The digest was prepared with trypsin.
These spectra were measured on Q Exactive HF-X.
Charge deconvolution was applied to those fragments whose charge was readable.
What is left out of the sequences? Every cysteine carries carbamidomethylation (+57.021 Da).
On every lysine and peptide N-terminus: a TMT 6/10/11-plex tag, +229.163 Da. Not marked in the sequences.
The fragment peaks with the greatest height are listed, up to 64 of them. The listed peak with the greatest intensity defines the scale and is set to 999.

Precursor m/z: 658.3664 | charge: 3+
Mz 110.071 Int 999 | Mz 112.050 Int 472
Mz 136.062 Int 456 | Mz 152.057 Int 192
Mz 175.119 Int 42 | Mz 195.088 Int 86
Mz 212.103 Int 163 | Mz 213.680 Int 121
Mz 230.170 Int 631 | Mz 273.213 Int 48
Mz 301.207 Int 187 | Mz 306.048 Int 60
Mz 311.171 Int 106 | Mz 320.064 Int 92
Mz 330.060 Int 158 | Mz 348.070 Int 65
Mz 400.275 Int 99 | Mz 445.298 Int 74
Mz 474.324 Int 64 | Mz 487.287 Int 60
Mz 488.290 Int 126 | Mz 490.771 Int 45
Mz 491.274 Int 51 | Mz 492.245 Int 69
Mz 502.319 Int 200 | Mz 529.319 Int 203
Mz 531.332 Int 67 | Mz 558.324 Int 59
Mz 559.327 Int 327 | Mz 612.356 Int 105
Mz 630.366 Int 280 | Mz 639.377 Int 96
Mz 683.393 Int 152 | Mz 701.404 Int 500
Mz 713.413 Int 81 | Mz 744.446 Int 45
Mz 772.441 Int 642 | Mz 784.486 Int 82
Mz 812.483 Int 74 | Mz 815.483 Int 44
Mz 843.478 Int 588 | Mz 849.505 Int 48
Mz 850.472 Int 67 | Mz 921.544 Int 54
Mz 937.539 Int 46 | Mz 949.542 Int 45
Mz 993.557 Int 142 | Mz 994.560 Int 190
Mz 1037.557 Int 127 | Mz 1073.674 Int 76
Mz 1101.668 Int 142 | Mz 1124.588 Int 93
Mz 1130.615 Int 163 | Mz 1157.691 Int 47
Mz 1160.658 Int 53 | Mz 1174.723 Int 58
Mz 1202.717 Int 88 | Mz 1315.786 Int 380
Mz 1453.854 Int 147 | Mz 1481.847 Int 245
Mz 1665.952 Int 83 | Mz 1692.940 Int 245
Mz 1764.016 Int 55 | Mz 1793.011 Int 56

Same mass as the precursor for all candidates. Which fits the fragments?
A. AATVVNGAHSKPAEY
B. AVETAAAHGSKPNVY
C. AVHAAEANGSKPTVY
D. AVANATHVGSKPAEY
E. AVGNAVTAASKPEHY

Result: B, AVETAAAHGSKPNVY. Matched b and y ions by option: 1 for A, 16 for B, 3 for C, 4 for D and 2 for E.

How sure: very high, 99%
Peak identities:
Imm-H 110.07
HG internal 195.09
PN internal 212.10
whole tag 230.17
a(1) 273.21
b(1) 301.21
PNV internal 311.17
b(2) 400.28
SK internal 445.30
b(8)^2+ 490.77
b(8)^2+ iso1 491.27
y(4) 492.25
GSK internal 502.32
b(3) 529.32
b(4)-18 612.36
b(4) 630.37
HGSK internal 639.38
b(5)-18 683.39
b(5) 701.40
a(6) 744.45
b(6) 772.44
a(7) 815.48
b(7) 843.48
y(5) 849.51
y(7) 993.56
b(9) 1037.56
b(10) 1124.59
y(8) 1130.62
a(11) 1453.85
b(11) 1481.85
b(13) 1692.94